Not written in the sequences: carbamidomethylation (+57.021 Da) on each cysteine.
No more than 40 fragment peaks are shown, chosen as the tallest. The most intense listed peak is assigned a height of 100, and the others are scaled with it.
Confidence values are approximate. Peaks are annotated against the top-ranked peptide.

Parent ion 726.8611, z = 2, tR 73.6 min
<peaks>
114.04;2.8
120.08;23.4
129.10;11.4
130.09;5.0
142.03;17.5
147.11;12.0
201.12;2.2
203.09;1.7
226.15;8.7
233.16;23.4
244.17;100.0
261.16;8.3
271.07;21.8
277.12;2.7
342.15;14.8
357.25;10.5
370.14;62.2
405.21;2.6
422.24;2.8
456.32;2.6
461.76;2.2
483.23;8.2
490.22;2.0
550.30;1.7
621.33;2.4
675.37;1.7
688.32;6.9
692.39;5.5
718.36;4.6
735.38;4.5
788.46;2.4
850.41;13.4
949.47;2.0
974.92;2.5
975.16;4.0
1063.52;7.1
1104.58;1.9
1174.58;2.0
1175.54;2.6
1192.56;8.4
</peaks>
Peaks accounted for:
mz,ion
147.11,y1 +K
422.24,y3 +QF
550.30,y4 +Q
621.33,y5 +A
735.38,y6 +N
850.41,y7 +D
949.47,y8 +V
1063.52,y9 +N
1192.56,y10 +E
261.16,b2 +LF
129.10,y1-H2O
130.09,y1-NH3
405.21,y3-NH3
1175.54,y10-NH3
233.16,a2
120.08,imm. F
What it could be:
1) LFENVDNAQQFK [99%]
Modifications: none
Calculated monoisotopic mass: 1451.7045 Da
Mass error: +2.2 ppm
Explained intensity: 31%
Cleavages seen: 9 of 11
Organism: Homo sapiens
Observed mass: 1451.708 Da

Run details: The sample was sourced from Homo sapiens. Sample conditions: method: Q Exactive, LC-MS/MS. Fragment ions were generated by HCD.